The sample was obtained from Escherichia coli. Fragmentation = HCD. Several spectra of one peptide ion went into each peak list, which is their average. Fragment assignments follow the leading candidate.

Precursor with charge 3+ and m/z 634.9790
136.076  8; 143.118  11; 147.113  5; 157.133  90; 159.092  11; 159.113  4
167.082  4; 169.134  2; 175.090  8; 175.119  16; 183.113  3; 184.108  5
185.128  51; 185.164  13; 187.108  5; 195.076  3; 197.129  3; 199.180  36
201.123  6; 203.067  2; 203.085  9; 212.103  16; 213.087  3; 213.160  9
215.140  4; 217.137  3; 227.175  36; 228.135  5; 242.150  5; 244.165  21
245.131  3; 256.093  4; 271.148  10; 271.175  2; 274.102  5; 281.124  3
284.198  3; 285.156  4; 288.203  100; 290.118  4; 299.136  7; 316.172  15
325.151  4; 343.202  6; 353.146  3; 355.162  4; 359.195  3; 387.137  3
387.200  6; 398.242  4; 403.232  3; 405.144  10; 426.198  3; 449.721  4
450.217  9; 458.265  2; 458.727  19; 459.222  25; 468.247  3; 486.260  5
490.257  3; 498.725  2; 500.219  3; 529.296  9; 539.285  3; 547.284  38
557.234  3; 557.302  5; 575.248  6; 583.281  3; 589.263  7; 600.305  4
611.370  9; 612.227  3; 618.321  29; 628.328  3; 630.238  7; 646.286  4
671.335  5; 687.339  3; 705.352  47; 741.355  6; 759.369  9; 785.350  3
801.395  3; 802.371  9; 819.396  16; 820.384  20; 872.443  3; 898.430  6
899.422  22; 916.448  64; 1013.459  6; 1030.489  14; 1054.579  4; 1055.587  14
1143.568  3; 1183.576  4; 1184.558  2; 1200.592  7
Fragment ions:
y1 +R	175.12
y2 +I	288.20
y3 +D	403.23
y4 +S	490.26
y5 +G	547.28
y6 +A	618.32
y7 +S	705.35
y8 +N	819.40
y9 +P	916.45
y9 2+	458.73
b2 +AI	185.13
b3 +M	316.17
b6 +ASD	589.26
b8 +LG	759.37
y2-NH3	271.18
y6-H2O	600.31
y7-H2O	687.34
y8-NH3	802.37
y9-H2O	898.43
y9-NH3	899.42
y9-H2O 2+	449.72
y9-NH3 2+	450.22
y10-H2O	1013.46
y12-H2O	1183.58
y12-NH3	1184.56
b8-H2O	741.36
a2	157.13
int. MA-CO	175.09
int. PN-CO	184.11
int. SD	203.07
int. MA	203.09
int. PN	212.10
int. N(deam)P	213.09
int. IM-CO	217.14
int. IM	245.13
int. ASD-H2O	256.09
int. ASD	274.10
int. PNS-H2O	281.12
int. LGL	284.20
int. MAS	290.12
int. PNS	299.14
int. MASD	405.14
Putative IDs: {"AIMASDLGLN(deam)PNSAGSDIR": 0.99}
PTMs: deamidation on N10; Theoretical neutral mass: 1901.9153 Da; Intensity explained: 62%; Organism: Escherichia coli; Order not fixed by the main ion series: A1-I2, A4-D6, L7-G8, L9-N10